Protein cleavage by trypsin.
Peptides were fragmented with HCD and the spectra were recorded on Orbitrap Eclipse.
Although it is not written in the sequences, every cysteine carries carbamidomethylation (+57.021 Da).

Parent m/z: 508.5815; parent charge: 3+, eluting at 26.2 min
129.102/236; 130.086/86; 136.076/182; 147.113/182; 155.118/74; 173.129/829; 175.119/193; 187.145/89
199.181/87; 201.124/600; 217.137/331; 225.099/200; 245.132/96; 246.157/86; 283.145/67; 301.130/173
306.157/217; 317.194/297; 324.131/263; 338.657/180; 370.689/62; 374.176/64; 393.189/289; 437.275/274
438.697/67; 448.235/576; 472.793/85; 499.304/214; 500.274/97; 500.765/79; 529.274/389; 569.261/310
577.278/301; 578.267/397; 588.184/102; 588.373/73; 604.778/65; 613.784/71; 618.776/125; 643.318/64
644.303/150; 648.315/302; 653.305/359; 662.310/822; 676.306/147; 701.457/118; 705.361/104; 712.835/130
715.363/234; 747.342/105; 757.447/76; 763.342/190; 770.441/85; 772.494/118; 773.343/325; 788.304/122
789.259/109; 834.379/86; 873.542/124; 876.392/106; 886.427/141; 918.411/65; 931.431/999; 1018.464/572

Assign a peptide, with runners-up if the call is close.
VTPAHSPADAEMAAR
ID confidence: 99%

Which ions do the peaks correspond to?
y1 = 175.119, y2 = 246.157, y3 = 317.194, y4 = 448.235, y5 = 577.278, y6 = 648.315, y7 = 763.342, y8 = 834.379, y9 = 931.431, y10 = 1018.464, y11(2+) = 578.267, y12(2+) = 613.784, y13(2+) = 662.310, y14(2+) = 712.835, b2 = 201.124, y11-18(2+) = 569.261, y12-18(2+) = 604.778, y13-18(2+) = 653.305, a2 = 173.129, internal HS = 225.099, internal PAH = 306.157, internal PAHS = 393.189
Probable co-eluting peptide: AATALKDVVK/2 at m/z 508.31, with y1 = 147.113, y5 = 588.373, y6 = 701.457, b8 = 770.441, y7 = 772.494, y8 = 873.542